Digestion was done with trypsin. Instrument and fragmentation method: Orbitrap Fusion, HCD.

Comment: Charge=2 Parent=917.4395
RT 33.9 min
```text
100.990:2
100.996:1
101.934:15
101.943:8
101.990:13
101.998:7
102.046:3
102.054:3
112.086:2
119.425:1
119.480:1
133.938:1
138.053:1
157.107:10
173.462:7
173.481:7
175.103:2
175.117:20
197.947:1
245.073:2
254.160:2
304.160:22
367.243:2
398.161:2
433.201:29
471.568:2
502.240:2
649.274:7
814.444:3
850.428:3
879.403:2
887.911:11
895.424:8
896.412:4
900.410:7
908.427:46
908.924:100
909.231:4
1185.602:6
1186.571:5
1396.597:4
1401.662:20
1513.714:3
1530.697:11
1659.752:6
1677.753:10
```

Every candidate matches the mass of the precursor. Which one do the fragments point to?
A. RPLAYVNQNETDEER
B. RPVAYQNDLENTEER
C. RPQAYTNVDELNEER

A, which is RPLAYVNQNETDEER. Matched ions (b and y): 13 for A, 9 for B and 9 for C.

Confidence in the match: 0.99
Peak labels: 908.924 prec-NH3++, 908.427 prec-H2O++, 433.201 y3, 304.160 y2, 175.117 y1, 1401.662 b12, 1530.697 b13, 1677.753 y14, 157.107 y1-H2O, 649.274 y5, 1185.602 b10, 1659.752 b14, 1396.597 y11, 102.054 imm. E, 814.444 b7, 112.086 imm. R-NH3, 254.160 b2, 245.073 internal-DE, 367.243 b3